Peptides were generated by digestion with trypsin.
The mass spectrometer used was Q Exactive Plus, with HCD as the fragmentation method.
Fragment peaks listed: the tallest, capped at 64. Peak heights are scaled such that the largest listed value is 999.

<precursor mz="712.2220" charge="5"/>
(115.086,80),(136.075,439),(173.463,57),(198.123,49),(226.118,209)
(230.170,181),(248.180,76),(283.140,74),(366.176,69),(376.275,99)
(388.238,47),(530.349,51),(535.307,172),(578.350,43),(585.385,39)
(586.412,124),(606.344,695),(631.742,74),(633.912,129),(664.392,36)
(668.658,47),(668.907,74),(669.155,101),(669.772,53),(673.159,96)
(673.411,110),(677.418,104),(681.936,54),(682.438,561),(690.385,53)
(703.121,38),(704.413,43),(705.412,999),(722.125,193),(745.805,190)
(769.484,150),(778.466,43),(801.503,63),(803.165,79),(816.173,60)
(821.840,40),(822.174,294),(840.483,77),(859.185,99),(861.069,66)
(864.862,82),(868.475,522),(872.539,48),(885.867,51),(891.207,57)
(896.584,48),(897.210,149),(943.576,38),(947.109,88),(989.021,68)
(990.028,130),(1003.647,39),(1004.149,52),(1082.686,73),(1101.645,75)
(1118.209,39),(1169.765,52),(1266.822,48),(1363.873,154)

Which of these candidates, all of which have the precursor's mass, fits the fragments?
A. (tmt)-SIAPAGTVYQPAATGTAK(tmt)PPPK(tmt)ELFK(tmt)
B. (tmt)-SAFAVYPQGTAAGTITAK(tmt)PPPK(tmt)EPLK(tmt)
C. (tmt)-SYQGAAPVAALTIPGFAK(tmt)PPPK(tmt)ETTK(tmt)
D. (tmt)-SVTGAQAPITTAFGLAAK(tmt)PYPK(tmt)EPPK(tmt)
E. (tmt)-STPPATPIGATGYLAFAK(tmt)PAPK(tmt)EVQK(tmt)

Select B ((tmt)-SAFAVYPQGTAAGTITAK(tmt)PPPK(tmt)EPLK(tmt)). Matching b and y ions: 1 for A, 28 for B, 2 for C, 1 for D and 1 for E.

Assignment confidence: secure
Marked peaks: Imm-Y (136.075), internal-PQ-CO (198.123), internal-PQ (226.118), tag ion (230.170), internal-PQG (283.140), y1+ (376.275), b2+ (388.238), internal-TAK(tmt) (530.349), b3+ (535.307), a4+ (578.350), y6++ (585.385), y3+ (586.412), b4+ (606.344), y11+++ (631.742), y7++ (633.912), a5+ (677.418), y8++ (682.438), y13+++ (703.121), b5+ (705.412), y14+++ (722.125), y15+++ (745.805), y16+++ (769.484), internal-PPPK(tmt)E (778.466), y17+++ (803.165), y18+++ (822.174), a6+ (840.483), y9++ (861.069), y19+++ (864.862), b6+ (868.475), y10++ (896.584), y20+++ (897.210), y11++ (947.109), y12++ (1003.647), y12++ isotope (1004.149), y14++ (1082.686), y15++ (1118.209), y6+ (1169.765), y7+ (1266.822), y8+ (1363.873)